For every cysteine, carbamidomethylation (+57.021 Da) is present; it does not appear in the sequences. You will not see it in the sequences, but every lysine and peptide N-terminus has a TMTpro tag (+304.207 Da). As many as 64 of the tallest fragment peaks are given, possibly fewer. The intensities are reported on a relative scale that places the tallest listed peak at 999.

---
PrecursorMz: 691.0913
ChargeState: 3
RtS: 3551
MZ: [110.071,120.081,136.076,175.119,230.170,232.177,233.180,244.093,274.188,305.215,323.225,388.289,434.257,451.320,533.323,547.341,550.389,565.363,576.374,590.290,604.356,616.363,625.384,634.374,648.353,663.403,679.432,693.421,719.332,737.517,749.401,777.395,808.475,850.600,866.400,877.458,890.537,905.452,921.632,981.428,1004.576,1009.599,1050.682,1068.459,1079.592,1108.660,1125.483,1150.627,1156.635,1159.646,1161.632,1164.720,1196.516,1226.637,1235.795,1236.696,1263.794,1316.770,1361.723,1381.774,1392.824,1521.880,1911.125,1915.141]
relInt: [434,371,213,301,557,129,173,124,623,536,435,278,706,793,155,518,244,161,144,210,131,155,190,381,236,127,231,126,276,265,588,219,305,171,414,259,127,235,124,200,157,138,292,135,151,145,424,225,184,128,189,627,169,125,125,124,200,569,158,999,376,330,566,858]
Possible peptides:
1. KIAENVEEVK [99%]
Error: +0.7 ppm | Share of listed intensity explained: 25% | Protein match: Syntaxin-1A (Stx1a, P32851) | Measured neutral mass: 2070.252 Da | Peptide ends: one end was not made by the enzyme
Identified fragments:
- 451.32: y1
- 550.39: y2
- 679.43: y3
- 808.48: y4
- 1150.63: y7
- 737.52: b1
- 850.60: b2
- 921.63: b3
- 1050.68: b4
- 1164.72: b5
- 1263.79: b6
- 1392.82: b7
- 1521.88: b8
- 1235.80: a6
- 305.22: intact tag

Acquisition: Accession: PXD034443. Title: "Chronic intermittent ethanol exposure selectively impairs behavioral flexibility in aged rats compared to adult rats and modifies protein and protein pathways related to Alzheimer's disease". The sample derives from Rattus norvegicus. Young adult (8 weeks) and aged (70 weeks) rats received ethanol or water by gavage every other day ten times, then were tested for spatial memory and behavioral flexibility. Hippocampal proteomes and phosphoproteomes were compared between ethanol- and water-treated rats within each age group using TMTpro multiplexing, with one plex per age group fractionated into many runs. Experimental condition: material: hippocampus; time: young adult (8 weeks old at start); tmt mix: ethanol gavage and water gavage rats; fraction: 3. Peptides were produced with trypsin as the protease. The mass spectrometer was Q Exactive HF.